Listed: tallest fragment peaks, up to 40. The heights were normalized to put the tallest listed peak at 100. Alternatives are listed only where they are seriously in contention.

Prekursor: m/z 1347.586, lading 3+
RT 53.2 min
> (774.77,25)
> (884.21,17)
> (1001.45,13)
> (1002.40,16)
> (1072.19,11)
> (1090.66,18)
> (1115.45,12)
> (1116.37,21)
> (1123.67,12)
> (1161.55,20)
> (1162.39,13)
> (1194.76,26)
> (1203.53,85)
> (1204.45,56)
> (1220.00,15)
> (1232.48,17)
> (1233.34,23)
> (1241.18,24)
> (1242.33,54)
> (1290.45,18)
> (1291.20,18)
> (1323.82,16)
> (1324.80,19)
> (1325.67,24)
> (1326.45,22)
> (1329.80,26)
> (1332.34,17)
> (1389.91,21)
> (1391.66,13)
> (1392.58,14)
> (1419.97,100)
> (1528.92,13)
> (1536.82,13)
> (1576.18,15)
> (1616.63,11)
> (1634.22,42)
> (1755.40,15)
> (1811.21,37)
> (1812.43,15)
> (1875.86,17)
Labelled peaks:
y8: 1001.45
y9: 1161.55
y10: 1232.48
y18++: 1072.19
y19++: 1115.45
y22++: 1242.33
y23++: 1325.67
y25++: 1419.97
b7: 1090.66
b8: 1203.53
b9: 1290.45
b27++: 1634.22
b29++: 1755.40
b26-H3PO4++: 1528.92
b30-H2O++: 1811.21
b10 or b24-H3PO4++: 1391.66
y9 iso1: 1162.39
b8 iso1: 1204.45
Best match: [TMT6plex]-TQEDEEEISTS[Phospho]PGVSEFVSDAFDAC[Carbamidomethyl]NLNQEDLR (prob. 0.80)
Precursor neutral mass: 4039.736 Da

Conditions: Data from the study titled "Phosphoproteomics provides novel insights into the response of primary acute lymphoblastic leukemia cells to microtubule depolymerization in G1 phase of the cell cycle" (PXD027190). Biological source: Homo sapiens. Sample details: strain: ALL-5 primary acute lymphoblastic leukemia cells; material: cells (G1 phase, elutriated); health: acute lymphoblastic leukemia; medium: Iscove's Modified Dulbecco's Medium with supplements; extract: phosphopeptide enriched (TiO2 and Fe-NTA). The enzyme used for digestion was trypsin. The mass spectrometer used for acquisition was Orbitrap Fusion Lumos. Low-resolution MS/MS; allow 0.5 m/z on fragment masses.